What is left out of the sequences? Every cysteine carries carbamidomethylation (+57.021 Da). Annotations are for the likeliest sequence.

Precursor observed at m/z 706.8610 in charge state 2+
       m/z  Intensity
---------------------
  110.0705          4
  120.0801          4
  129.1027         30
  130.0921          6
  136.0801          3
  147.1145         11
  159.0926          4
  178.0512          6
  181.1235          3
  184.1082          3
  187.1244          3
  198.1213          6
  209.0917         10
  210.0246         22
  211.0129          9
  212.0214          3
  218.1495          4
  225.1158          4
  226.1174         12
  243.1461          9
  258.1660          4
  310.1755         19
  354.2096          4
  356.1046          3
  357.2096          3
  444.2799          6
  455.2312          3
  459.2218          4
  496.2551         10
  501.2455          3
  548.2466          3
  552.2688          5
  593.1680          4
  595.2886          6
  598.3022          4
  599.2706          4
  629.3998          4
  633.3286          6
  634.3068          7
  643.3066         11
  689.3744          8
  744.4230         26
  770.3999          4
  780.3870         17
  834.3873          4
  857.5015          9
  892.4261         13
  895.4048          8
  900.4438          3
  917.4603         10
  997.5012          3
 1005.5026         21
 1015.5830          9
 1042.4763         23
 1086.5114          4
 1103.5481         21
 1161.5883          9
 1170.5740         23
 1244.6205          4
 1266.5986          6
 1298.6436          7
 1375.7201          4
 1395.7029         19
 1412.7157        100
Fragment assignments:
ion	m/z
y1 +K	147.1145
y2 +Y	310.1755
y3 +W	496.2551
y5 +HF	780.3870
y6 +D	895.4048
y7 +F	1042.4763
y8 +K	1170.5740
y9 +K	1298.6436
b2 +NK	243.1461
b5 +KFD	633.3286
b6 +H	770.3999
b7 +F	917.4603
b8 +W	1103.5481
b8(2+)	552.2688
b9 +Y	1266.5986
y1-H2O	129.1027
b2-NH3	226.1174
b3-NH3	354.2096
b7-NH3	900.4438
b8-NH3	1086.5114
prec	1412.7157
imm. H	110.0705
imm. F	120.0801
imm. W	159.0926
Peptide: NKKFDHFWYK (99%)
Share of listed intensity explained: 55%
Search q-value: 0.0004
Measured neutral mass: 1411.707 Da

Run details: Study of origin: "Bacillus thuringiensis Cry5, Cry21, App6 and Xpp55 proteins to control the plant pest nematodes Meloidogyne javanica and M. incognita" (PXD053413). Sampled organism(s): Bacillus thuringiensis. Cleavage enzyme: trypsin. What were the spectra measured on? TripleTOF 6600.